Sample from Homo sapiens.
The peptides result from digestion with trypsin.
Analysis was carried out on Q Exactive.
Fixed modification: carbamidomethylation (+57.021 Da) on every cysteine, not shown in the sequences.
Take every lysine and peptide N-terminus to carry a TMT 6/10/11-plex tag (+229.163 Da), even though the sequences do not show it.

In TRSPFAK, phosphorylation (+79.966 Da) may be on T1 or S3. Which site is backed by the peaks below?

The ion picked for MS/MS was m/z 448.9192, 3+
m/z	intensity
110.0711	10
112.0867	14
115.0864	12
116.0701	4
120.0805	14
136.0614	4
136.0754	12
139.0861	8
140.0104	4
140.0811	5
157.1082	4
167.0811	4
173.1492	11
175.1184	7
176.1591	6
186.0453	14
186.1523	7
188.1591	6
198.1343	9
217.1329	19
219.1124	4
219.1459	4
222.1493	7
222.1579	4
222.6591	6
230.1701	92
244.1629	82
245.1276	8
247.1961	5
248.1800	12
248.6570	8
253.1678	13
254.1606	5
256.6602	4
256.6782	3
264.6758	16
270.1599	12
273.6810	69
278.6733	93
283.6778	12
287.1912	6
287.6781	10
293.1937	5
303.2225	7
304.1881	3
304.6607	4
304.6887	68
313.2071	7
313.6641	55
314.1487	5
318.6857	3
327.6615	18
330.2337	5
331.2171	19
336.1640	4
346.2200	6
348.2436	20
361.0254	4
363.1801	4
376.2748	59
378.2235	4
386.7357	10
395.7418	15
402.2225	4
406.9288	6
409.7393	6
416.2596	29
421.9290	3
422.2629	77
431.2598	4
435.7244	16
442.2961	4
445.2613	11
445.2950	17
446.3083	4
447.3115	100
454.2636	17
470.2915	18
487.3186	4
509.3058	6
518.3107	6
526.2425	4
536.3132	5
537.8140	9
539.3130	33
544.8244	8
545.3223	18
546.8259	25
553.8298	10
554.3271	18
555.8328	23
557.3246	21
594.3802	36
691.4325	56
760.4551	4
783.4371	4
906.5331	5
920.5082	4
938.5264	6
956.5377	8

The site is S3, that is, TRS[+79.9663]PFAK. The observation of b2++ at 244.1629, b1 at 331.2171 and b2 at 487.3186 is consistent with S3 and inconsistent with T1.

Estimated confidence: 99%
Peak assignments: 112.0867: immonium R-NH3 | 120.0805: immonium F | 230.1701: whole tag | 244.1629: b2++ | 278.6733: b3-H3PO4++ | 303.2225: a1 | 327.6615: b3++ | 331.2171: b1 | 346.2200: y4++ | 376.2748: y1 | 416.2596: precursor-H3PO4+++ | 447.3115: y2 | 470.2915: b2-NH3 | 487.3186: b2 | 594.3802: y3 | 691.4325: y4 | 760.4551: y5-H3PO4